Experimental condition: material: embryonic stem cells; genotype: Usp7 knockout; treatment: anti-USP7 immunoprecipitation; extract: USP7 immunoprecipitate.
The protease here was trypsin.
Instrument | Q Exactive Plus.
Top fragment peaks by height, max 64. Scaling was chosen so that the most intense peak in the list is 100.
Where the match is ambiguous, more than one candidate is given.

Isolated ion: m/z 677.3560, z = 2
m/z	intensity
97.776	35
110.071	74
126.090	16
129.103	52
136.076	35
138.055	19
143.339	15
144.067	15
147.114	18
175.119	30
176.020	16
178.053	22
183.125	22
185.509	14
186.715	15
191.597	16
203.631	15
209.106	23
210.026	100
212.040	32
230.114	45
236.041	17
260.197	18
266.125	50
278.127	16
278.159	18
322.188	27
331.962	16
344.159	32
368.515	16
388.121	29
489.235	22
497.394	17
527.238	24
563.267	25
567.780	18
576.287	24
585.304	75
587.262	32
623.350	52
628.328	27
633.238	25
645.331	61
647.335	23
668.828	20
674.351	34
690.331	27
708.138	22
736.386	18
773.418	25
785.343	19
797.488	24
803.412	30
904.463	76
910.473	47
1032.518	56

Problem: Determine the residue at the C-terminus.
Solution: Residue: arginine (R).

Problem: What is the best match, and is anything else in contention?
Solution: IAHQTIANMQAR
Posterior probability: 0.99

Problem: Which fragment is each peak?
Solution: 110.071 immonium H | 175.119 y1 | 322.188 b3 | 576.287 y10-H2O²⁺ | 585.304 y10²⁺ | 690.331 y6 | 803.412 y7 | 904.463 y8 | 1032.518 y9